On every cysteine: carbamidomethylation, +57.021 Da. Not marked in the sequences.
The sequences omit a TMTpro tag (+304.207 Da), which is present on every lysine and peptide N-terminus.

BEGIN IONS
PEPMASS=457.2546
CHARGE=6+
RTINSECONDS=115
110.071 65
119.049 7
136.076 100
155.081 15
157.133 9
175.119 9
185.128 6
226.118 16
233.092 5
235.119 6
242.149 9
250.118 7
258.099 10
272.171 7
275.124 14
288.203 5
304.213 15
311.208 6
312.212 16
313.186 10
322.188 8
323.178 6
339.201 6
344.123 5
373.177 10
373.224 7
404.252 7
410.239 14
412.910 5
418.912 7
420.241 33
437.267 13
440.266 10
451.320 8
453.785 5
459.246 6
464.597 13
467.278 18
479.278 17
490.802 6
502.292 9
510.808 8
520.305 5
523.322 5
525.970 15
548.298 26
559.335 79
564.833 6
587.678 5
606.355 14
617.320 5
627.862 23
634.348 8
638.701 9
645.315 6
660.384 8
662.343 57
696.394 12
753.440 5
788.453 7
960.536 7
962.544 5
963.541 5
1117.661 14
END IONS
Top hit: DQNYPGAIAIHHPNVAEKR (0.99)
Modified residues: only the fixed ones
Elemental formula: C109[13C]14H194N32[15N]4O34
Error: -2.5 ppm
Source protein: Protease 1 (P15636)
Protein positions: 343-361
Stretches of unproven order: G6-I8, A16-E17
Peak annotations:
| m/z | ion |
|---|---|
| 110.071 | imm. H |
| 136.076 | imm. Y |
| 155.081 | internal-PG |
| 157.133 | internal-AI-CO |
| 175.119 | y1 |
| 185.128 | internal-AI |
| 226.118 | internal-PGA |
| 235.119 | internal-HP |
| 242.149 | internal-GAI |
| 275.124 | internal-HH |
| 304.213 | y2++ |
| 313.186 | internal-GAIA |
| 322.188 | internal-AIH |
| 339.201 | internal-PGAI |
| 373.224 | y7+++ |
| 404.252 | y4++ |
| 410.239 | internal-PGAIA |
| 418.912 | y8+++ |
| 420.241 | b1 |
| 453.785 | y5++ |
| 459.246 | internal-AIHH |
| 464.597 | y9+++ |
| 502.292 | y10+++ |
| 510.808 | y6++ |
| 520.305 | a2 |
| 523.322 | internal-PGAIAI |
| 525.970 | y11+++ |
| 548.298 | b2 |
| 559.335 | y7++ |
| 606.355 | y14+++ |
| 627.862 | y8++ |
| 634.348 | a3 |
| 638.701 | y15+++ |
| 645.315 | b3-NH3 |
| 662.343 | b3 |
| 696.394 | y9++ |
| 788.453 | y11++ |
| 1117.661 | y7 |

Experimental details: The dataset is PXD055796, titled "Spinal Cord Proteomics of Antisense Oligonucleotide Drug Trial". Sample organism: Homo sapiens. Sample details: run type: fraction series; material: spinal cord tissue; extract: high-pH reversed-phase peptide fraction; fraction: 87. Enzyme used for proteolysis: trypsin. Acquisition: HCD on Orbitrap Astral.